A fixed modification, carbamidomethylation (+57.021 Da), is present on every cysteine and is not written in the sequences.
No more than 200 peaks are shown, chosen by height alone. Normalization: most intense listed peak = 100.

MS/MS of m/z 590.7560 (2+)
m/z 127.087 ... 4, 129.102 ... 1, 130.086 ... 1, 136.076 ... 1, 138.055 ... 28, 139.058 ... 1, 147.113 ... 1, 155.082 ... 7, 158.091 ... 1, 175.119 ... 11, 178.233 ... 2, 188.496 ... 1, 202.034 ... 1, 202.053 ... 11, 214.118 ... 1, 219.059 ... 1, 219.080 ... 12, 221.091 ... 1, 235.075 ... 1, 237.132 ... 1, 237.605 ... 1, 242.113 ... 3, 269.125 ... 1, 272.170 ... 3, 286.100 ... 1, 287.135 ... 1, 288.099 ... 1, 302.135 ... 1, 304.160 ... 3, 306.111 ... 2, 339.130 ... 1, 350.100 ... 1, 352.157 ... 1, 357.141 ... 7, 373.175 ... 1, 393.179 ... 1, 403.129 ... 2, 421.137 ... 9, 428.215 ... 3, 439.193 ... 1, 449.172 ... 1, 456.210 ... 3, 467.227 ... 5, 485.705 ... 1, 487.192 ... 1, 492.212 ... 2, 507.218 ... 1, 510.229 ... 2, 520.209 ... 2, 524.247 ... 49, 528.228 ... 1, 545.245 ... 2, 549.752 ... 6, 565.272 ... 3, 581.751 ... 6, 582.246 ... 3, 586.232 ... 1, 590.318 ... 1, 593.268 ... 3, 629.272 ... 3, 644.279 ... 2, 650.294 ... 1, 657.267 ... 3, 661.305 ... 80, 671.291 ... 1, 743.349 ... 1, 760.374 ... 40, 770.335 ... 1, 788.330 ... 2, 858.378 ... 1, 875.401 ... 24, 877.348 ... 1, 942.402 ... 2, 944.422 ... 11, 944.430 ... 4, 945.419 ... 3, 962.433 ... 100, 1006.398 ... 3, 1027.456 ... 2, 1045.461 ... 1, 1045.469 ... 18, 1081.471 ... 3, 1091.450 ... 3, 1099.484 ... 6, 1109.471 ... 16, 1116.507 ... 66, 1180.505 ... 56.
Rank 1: AM[Oxidation]SDVHGYER, 0.99
Elemental formula: C48H73N15O18S | Explained intensity: 75% | Measured neutral mass: 1179.497 Da | Residues the ladder does not order: none
Assignments:
* 136.076 = Y immonium
* 155.082 = b2-CH4SO
* 158.091 = y1-NH3
* 175.119 = y1
* 219.080 = b2
* 221.091 = int. GY
* 235.075 = int. M[Oxidation]S
* 237.132 = int. VH
* 242.113 = b3-CH4SO
* 287.135 = y2-NH3
* 288.099 = b3-H2O
* 302.135 = int. SDV
* 304.160 = y2
* 306.111 = b3
* 350.100 = int. M[Oxidation]SD
* 357.141 = b4-CH4SO
* 403.129 = b4-H2O
* 421.137 = b4
* 439.193 = int. SDVH
* 449.172 = int. M[Oxidation]SDV
* 456.210 = b5-CH4SO
* 467.227 = y3
* 487.192 = int. HGYE
* 492.212 = a5
* 507.218 = y4-NH3
* 520.209 = b5
* 524.247 = y4
* 581.751 = p-H2O^2
* 593.268 = b6-CH4SO
* 629.272 = a6
* 644.279 = y5-NH3
* 650.294 = b7-CH4SO
* 657.267 = b6
* 661.305 = y5
* 743.349 = y6-NH3
* 760.374 = y6
* 858.378 = y7-NH3
* 875.401 = y7
* 877.348 = b8
* 942.402 = b9-CH4SO
* 944.422 = y8-H2O
* 945.419 = y8-H2O M+1
* 962.433 = y8
* 1006.398 = b9
* 1045.469 = y9-CH4SO
* 1091.450 = y9-H2O
* 1109.471 = y9
* 1180.505 = p

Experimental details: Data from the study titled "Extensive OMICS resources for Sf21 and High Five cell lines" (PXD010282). Species in the dataset: Spodoptera frugiperda and Trichoplusia ni. Recorded for this sample: strain: High Five; material: cells; extract: tryptic peptides, high pH reversed-phase prefractionated; method: MaxQuant Andromeda peak list, HCD FTMS. Proteolysis was carried out with trypsin. The peak lists were processed by MaxQuant, which moves fragments of known charge to their 1+ m/z.